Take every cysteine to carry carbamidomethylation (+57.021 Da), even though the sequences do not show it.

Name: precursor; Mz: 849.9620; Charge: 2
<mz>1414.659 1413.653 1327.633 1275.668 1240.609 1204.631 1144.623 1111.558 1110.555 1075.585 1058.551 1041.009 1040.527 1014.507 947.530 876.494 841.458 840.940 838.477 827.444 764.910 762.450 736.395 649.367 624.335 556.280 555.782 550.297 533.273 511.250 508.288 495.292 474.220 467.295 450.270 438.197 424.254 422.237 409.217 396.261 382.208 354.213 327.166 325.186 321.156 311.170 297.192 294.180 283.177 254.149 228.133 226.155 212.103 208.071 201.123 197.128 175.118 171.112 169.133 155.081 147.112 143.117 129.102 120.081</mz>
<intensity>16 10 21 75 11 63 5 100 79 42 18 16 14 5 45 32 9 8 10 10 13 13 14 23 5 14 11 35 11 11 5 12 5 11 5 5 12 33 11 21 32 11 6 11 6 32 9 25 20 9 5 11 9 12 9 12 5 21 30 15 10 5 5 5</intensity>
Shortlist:
* IGGPVAEQANLVQGAFK, probability 99%
Mods: none; Chemical formula: C76H123N21O23; Precursor error: -0.4 ppm; Bonds covered: 14 of 16; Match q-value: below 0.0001; Protein's organism: Nezara viridula; Order not shown by the fragments: I1-G2, G14-A15
Peak labels: 147.112 y1, 294.180 y2, 422.237 y4, 550.297 y5, 649.367 y6, 762.450 y7, 876.494 y8, 947.530 y9, 1075.585 y10, 1204.631 y11, 1275.668 y12, 736.395 y14(2+), 764.910 y15(2+), 171.112 b2, 228.133 b3, 325.186 b4, 424.254 b5, 495.292 b6, 624.335 b7, 129.102 y1-H2O, 533.273 y5-NH3, 1058.551 y10-NH3, 143.117 a2, 297.192 a4, 396.261 a5, 467.295 a6, 155.081 GP internal, 169.133 PV-CO internal, 197.128 PV internal, 212.103 GGP internal, 254.149 GPV internal, 311.170 GGPV internal, 120.081 F immonium

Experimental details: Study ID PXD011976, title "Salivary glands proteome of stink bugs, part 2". Source species: Nezara viridula. Experimental condition: material: salivary glands; sex and stage: mature female; extract: soluble protein extract, trypsin digest. Cleaved with trypsin. Instrument of acquisition: Q Exactive Plus.